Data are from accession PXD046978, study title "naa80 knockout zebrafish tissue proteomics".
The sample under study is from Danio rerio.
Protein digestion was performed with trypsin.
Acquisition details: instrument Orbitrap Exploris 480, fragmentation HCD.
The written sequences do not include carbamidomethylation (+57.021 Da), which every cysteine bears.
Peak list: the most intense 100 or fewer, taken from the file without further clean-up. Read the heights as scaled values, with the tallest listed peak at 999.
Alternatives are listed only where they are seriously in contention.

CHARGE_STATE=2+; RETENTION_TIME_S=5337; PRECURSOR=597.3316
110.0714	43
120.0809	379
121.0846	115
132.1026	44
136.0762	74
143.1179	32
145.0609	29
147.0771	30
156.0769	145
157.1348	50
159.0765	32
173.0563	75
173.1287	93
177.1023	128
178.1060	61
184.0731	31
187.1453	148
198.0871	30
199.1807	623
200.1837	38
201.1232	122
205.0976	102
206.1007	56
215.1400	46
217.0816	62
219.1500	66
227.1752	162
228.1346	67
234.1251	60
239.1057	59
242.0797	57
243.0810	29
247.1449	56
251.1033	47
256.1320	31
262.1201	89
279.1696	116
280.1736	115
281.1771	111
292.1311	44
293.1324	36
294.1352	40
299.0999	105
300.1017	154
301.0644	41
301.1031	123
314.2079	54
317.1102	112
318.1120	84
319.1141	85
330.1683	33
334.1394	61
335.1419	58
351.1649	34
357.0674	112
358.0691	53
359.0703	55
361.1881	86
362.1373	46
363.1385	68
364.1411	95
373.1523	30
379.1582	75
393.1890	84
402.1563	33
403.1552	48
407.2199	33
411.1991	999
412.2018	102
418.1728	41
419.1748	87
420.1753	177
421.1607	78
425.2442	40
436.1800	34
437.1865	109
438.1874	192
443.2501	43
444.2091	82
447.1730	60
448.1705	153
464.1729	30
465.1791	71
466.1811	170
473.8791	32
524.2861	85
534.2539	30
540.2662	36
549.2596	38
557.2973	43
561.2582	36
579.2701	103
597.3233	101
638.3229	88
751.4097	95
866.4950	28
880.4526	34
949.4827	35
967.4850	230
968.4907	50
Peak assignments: 110.0714 -> imm. H | 156.0769 -> y1 | 199.1807 -> a2 | 200.1837 -> a2 M+1 | 227.1752 -> b2 | 314.2079 -> b3 | 330.1683 -> internal ISE | 393.1890 -> y4-H2O | 411.1991 -> y4 | 412.2018 -> y4 M+1 | 425.2442 -> b4-H2O | 443.2501 -> b4 | 444.2091 -> internal SEIN | 524.2861 -> y5 | 638.3229 -> y6 | 751.4097 -> y7 | 880.4526 -> y8 | 949.4827 -> y9-H2O | 967.4850 -> y9 | 968.4907 -> y9 M+1
Proposed peptide: LISEINIPGTH
Est. probability: 99%
Lower-ranked matches: none
Calculated mass: 1192.6452 Da | Error: +2.9 ppm | Intensity explained: 34% | Backbone bonds with an ion: 7 of 10 | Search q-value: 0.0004 | From protein: 1-phosphatidylinositol phosphodiesterase (LOC100000275, A0A8M9NZW1) | Residues the ladder does not order: P8-T10